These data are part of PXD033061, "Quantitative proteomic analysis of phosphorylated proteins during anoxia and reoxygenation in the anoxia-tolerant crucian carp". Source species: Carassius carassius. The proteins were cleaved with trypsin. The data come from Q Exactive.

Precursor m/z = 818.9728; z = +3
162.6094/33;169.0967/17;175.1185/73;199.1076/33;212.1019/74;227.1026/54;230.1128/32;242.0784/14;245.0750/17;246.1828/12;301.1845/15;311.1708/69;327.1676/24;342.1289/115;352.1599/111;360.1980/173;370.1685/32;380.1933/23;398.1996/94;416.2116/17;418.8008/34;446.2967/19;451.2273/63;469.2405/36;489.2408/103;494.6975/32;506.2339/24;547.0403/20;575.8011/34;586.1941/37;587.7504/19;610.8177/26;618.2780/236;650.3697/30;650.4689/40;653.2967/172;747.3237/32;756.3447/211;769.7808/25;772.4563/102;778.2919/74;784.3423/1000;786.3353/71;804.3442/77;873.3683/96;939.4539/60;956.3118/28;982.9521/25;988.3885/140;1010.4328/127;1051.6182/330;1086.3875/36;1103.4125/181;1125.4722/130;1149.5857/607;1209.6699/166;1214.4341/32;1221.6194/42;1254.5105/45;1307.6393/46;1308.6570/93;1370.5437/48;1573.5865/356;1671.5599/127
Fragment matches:
m/z 175.1185: y1
m/z 360.1980: y3
m/z 489.2408: y4
m/z 618.2780: y5
m/z 747.3237: y6
m/z 804.3442: y7
m/z 1671.5599: y14
m/z 506.2339: b4
m/z 653.2967: b5
m/z 784.3423: b6
m/z 1010.4328: b8
m/z 1125.4722: b9
m/z 1254.5105: b10
m/z 786.3353: y7-H2O
m/z 873.3683: y8-H3PO4
m/z 988.3885: y9-H3PO4
m/z 494.6975: y9-H3PO4²⁺
m/z 1103.4125: y10-H3PO4
m/z 1573.5865: y14-H3PO4
m/z 756.3447: a6
m/z 199.1076: PE-CO internal
m/z 227.1026: PE internal
m/z 245.0750: ED internal
m/z 342.1289: PED internal
m/z 586.1941: PEDED internal
Proposed peptide: SFRDFMPEDEDDS[Phospho]GEEEGQR (confidence 99%)
Formula: C96H140N27O45PS
Theoretical neutral mass: 2453.8955 Da
Mass error: +0.4 ppm
Intensity explained: 58%
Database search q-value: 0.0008
From protein: NSFL1 cofactor p47 (nsfl1c, A0A6P6MNB7)
Location: 73-92
Precursor neutral mass: 2453.897 Da
Peptide ends: one end was not made by the enzyme
Order not shown by the fragments: S1-D4, P7-E8, D11-S13, G18-Q19